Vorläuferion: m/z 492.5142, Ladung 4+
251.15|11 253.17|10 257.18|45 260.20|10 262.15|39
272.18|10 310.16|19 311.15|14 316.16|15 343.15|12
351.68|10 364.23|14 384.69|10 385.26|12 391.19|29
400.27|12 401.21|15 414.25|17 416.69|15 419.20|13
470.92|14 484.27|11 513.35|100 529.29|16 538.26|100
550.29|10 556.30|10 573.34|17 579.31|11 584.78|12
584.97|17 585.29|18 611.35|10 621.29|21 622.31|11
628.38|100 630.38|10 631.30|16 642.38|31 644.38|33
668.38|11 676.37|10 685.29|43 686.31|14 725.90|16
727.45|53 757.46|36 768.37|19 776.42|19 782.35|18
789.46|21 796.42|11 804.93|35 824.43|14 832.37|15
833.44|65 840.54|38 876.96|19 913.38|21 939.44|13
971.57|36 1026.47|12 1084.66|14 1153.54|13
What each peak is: 400.27 [y3]; 513.35 [y4]; 257.18 [y4²⁺]; 628.38 [y5]; 727.45 [y6]; 364.23 [y6²⁺]; 840.54 [y7]; 971.57 [y8]; 1084.66 [y9]; 611.35 [y10²⁺]; 668.38 [y11²⁺]; 725.90 [y12²⁺]; 484.27 [y12³⁺]; 776.42 [y13²⁺]; 804.93 [y14²⁺]; 833.44 [y15²⁺]; 876.96 [y16²⁺]; 584.97 [y16³⁺]; 796.42 [y14-NH3²⁺]; 824.43 [y15-H2O²⁺]; 251.15 [int(HL)]
Putative IDs:
1. LTSGGTDNHLMLVDLRPK (99%)
Molecular formula: C84H143N25O27S | Monoisotopic mass: 1966.0306 Da | Precursor mass error: -1.5 ppm | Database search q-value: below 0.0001 | From protein: Serine hydroxymethyltransferase (glyA, Q1D345) | Residues: 306-323 | Protein's organism: Myxococcus xanthus | Measured neutral mass: 1966.028 Da

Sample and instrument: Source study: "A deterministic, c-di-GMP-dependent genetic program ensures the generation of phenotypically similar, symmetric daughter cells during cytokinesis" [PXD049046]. Taxonomy: Myxococcus xanthus. Sample details: material: cells; treatment: biotin 100 µM and cephalexin 35 µg/ml; time: 4 h; medium: 1% CTT liquid medium; extract: streptavidin enrichment of biotinylated proteins, on-bead tryptic digest. Peptides were generated by digestion with trypsin. The instrument was Orbitrap Exploris 480, and the fragmentation method was HCD.